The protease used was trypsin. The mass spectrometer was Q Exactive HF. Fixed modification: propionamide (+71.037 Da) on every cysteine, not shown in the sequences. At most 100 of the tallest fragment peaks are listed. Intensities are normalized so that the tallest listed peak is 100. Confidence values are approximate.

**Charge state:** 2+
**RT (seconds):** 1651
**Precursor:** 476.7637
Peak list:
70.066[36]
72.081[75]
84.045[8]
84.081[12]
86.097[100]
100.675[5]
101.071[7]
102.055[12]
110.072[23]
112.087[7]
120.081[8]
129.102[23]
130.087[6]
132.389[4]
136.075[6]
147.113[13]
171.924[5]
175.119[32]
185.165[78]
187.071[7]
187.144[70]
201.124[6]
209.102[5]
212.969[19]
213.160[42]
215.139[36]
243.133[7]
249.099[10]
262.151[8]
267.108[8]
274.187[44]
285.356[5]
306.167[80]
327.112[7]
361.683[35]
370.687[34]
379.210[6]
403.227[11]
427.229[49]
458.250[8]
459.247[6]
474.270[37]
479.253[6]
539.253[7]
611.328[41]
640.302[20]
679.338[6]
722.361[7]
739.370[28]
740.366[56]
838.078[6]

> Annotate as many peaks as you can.
- imm(L/I), 86.097
- y5^2+, 306.167
- a2, 185.165
- imm(V), 72.081
- y6, 740.366
- y7^2+, 427.229
- y2, 274.187
- b2, 213.160
- y5, 611.328
- y4, 474.270
- int(LE-CO), 215.139
- y6-H2O^2+, 361.683
- y6^2+, 370.687
- y1, 175.119
- imm(H), 110.072
- imm(E), 102.055
- y3, 403.227
- int(EH-H2O), 249.099
- int(EH), 267.108
- imm(E-H2O), 84.045
- imm(R-NH3), 112.087
- int(LE), 243.133
- y6-H2O, 722.361
- b6, 679.338
- int(HA), 209.102

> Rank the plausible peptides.
VLEHAEVR (99%)

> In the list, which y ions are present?
y1, y2, y3, y4, y5, y6 and y7.

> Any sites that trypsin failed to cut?
No missed cleavages.

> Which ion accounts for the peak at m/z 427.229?
Peak m/z 427.229 -> y7^2+: the last 7 residues (LEHAEVR), charge 2+.

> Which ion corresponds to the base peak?
Identity of m/z 86.097: imm(L/I) - the immonium ion of leucine or isoleucine.